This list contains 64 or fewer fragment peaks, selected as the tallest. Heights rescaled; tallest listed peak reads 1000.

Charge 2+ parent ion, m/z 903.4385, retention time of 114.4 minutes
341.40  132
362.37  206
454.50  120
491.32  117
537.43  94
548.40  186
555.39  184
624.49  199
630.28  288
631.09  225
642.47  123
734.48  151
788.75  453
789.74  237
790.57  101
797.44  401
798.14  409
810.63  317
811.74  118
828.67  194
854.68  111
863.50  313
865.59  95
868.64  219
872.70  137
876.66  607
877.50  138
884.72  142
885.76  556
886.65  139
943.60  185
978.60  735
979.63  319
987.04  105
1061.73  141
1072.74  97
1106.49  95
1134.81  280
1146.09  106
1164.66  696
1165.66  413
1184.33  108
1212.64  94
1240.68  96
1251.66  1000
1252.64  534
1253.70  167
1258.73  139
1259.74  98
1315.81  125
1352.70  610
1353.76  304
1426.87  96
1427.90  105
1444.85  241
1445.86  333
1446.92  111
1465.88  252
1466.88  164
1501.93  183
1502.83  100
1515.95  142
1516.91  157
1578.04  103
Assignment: no confident match

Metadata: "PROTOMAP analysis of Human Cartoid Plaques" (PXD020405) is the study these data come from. Sample source (organism): Homo sapiens. Experimental condition: material: carotid atherosclerotic plaque tissue; clinical group: carotid atherosclerosis; method: SDS-PAGE in-gel tryptic digest, label-free LC-MS/MS; fraction: gel band 1. Enzymatic digestion was performed using trypsin. The fragmentation method was CID. Fragment masses are of low resolution, good to about 0.5 m/z.